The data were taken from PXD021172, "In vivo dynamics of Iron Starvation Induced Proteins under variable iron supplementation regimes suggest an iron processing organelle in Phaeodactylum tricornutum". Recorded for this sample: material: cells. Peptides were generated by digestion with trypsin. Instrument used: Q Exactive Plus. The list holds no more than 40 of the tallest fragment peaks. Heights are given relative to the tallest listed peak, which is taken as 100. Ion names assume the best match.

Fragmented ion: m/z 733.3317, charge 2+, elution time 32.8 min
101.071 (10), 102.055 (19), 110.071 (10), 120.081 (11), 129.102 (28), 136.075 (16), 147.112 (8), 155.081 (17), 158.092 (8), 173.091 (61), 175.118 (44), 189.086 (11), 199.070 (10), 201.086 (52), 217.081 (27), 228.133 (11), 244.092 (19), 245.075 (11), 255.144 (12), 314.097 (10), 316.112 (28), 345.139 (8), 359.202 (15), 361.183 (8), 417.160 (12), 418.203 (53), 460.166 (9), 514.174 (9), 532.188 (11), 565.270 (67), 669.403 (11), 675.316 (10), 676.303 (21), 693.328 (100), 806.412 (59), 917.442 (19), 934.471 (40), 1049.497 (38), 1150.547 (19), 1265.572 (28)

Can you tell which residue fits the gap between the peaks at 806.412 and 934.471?
They sit 128.059 apart, and that matches glutamine (Q) (residue mass 128.059).

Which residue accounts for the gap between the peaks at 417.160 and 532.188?
The gap comes to 115.028. The residue that fits is aspartate (D), residue mass 115.027.

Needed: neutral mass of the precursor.
1464.649 Da; that is (m/z − 1.00728) times 2.

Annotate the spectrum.
175.118: y_1 +R; 361.183: y_3 +GE; 418.203: y_4 +G; 565.270: y_5 +F; 693.328: y_6 +Q; 806.412: y_7 +I; 934.471: y_8 +Q; 1049.497: y_9 +D; 1150.547: y_10 +T; 1265.572: y_11 +D; 201.086: b_2 +AE; 316.112: b_3 +D; 417.160: b_4 +T; 532.188: b_5 +D; 158.092: y_1-NH3; 675.316: y_6-H2O; 676.303: y_6-NH3; 917.442: y_8-NH3; 514.174: b_5-H2O; 173.091: a_2; 189.086: internal DT-CO; 199.070: internal DT-H2O; 217.081: internal DT; 244.092: internal DQ; 245.075: internal ED; 345.139: internal TDQ; 460.166: internal DTDQ; 101.071: immonium Q; 102.055: immonium E; 120.081: immonium F

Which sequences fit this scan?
{"AEDTDQIQFGGER": 0.99}

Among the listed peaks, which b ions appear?
b2, b3, b4 and b5.